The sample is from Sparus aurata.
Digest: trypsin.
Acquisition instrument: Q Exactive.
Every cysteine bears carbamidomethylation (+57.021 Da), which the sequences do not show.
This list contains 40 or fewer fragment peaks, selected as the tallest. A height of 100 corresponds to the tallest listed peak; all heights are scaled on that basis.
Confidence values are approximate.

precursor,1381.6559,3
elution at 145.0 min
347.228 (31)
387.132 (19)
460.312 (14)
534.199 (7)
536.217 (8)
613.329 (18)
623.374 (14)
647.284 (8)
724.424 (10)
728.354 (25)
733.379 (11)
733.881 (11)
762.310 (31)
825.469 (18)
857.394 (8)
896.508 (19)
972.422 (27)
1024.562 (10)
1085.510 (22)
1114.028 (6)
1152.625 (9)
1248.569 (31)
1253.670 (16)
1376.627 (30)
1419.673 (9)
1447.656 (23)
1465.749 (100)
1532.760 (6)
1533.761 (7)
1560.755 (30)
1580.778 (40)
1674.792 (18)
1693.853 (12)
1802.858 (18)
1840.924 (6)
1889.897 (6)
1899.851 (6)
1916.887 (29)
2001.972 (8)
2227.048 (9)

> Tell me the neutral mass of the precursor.
Neutral mass: 4141.946 Da; formula: (m/z − 1.00728) × 3.

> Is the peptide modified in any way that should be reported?
No, there is none to report.

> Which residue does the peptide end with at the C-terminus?
Lysine (K).

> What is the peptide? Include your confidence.
DRDLIDEDLYQALNQNPECFLDPDTQQATTYISLK (confidence 0.99)

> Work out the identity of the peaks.
347.228 y3 | 460.312 y4 | 623.374 y5 | 724.424 y6 | 825.469 y7 | 896.508 y8 | 1024.562 y9 | 1152.625 y10 | 1253.670 y11 | 1465.749 y13 | 733.379 y13^2 | 1580.778 y14 | 1693.853 y15 | 1840.924 y16 | 2227.048 y19 | 1114.028 y19^2 | 613.329 b5 | 728.354 b6 | 857.394 b7 | 972.422 b8 | 1085.510 b9 | 1248.569 b10 | 1376.627 b11 | 1447.656 b12 | 1560.755 b13 | 1674.792 b14 | 1802.858 b15 | 1916.887 b16 | 1899.851 b16-NH3 | 1419.673 a12 | 1532.760 a13 | 387.132 int. PEC | 534.199 int. PECF | 536.217 int. CFLD | 647.284 int. PECFL | 762.310 int. PECFLD | 733.881 y13^2 13C | 1533.761 a13 13C

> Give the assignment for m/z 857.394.
m/z 857.394 is identified as b7, representing the first 7 residues (DRDLIDE), charge 1+.